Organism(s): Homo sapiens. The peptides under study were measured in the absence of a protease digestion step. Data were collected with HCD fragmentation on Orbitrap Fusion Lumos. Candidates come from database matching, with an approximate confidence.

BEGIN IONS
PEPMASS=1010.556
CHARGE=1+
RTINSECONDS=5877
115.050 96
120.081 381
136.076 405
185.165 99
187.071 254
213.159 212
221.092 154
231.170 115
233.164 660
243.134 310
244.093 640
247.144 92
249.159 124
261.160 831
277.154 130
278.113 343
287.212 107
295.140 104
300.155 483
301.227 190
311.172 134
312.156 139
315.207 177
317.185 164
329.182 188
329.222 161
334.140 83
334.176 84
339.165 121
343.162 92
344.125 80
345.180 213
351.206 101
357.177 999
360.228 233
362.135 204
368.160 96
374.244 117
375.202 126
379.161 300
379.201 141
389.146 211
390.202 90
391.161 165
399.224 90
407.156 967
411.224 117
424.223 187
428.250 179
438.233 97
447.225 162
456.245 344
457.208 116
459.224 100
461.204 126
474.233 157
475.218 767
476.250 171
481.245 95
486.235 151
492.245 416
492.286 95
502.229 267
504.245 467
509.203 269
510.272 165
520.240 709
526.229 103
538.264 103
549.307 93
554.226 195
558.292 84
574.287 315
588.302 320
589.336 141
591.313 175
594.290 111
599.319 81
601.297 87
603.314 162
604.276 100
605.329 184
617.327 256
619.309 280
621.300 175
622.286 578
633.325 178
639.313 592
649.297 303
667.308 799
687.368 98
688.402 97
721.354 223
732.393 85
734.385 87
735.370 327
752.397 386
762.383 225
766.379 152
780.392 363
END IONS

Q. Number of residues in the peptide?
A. The peptide has 9 residues.

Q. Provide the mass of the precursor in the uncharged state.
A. The value is 1009.549 Da, the product of (m/z − 1.00728) and 1.

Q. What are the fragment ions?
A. 120.081 = Imm-F | 136.076 = Imm-Y | 213.159 = y2-H2O | 231.170 = y2 | 233.164 = a2 | 261.160 = b2 | 424.223 = b3 | 481.245 = b4 | 510.272 = a5 | 538.264 = b5 | 639.313 = a6 | 649.297 = b6-H2O | 667.308 = b6 | 732.393 = y7-H2O | 752.397 = a7 | 762.383 = b7-H2O | 780.392 = b7

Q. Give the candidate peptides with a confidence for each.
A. {"FLYGGELVL": "98%"}

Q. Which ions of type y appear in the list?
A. y2.

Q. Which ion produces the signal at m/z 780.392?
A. mz=780.392; ion=b7; description=the first 7 residues (FLYGGEL), charge 1+

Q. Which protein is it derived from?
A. Kelch-like protein 36 (KLHL36, Q8N4N3), residues 103 to 111.

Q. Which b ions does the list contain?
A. b2, b3, b4, b5, b6 and b7.